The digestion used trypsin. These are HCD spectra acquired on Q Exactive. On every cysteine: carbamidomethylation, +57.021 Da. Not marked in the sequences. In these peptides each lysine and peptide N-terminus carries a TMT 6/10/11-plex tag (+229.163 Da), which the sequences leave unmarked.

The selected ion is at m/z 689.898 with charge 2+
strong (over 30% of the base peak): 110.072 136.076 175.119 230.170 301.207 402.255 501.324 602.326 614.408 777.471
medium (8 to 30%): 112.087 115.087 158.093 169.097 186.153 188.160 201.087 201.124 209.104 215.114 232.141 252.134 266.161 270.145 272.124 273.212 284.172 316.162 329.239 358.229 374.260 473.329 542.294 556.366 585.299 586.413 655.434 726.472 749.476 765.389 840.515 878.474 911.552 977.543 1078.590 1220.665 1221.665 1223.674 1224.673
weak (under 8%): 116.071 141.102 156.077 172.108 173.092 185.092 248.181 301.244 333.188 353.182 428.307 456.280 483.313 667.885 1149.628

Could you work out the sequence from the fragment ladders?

Precursor (2+) at m/z 689.898: neutral mass 1377.781 Da.

The y ions, taken from the C-terminus, build up from water plus a proton (19.018):
y1 175.119: +156.101 = R
y2 232.141: +57.022 = G
y3 333.188: +101.047 = T
y(n) 602.326: +269.138 = a gap (residues unknown)
y(n) 765.389: +163.063 = Y
y(n) 878.474: +113.085 = L/I
y(n) 977.543: +99.069 = V
y(n) 1078.590: +101.047 = T
MH+ minus the last y ion: 300.20 = A with the terminal +229.16

The b-ion series, read from the N-terminus, with a start of 1.007 (one proton):
b1 301.207: +300.200 = A with the terminal +229.16
b2 402.255: +101.048 = T
b3 501.324: +99.069 = V
b4 614.408: +113.084 = L/I
b5 777.471: +163.063 = Y

Sequence with mass gaps: ATVLY[269.138]TGR. Mass does not tell L from I, so L stands for either.

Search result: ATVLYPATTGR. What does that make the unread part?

269.138 Da is PAT, whose residues add up to 269.138.
The peptide's calculated mass is 1377.782 Da.

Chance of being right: 99%
Fragment assignments: 112.09 -> Imm-R-NH3, 136.08 -> Imm-Y, 141.10 -> int PA-CO, 158.09 -> y1-NH3, 169.10 -> int PA, 173.09 -> int AT, 175.12 -> y1, 201.12 -> int TV, 215.11 -> y2-NH3, 230.17 -> whole tag, 232.14 -> y2, 252.13 -> int PAT-H2O, 270.15 -> int PAT, 273.21 -> a1, 301.21 -> b1, 316.16 -> y3-NH3, 333.19 -> y3, 374.26 -> a2, 402.26 -> b2, 473.33 -> a3, 483.31 -> b3-H2O, 501.32 -> b3, 585.30 -> y6-NH3, 586.41 -> a4, 602.33 -> y6, 614.41 -> b4, 749.48 -> a5, 765.39 -> y7, 777.47 -> b5, 878.47 -> y8, 977.54 -> y9, 1078.59 -> y10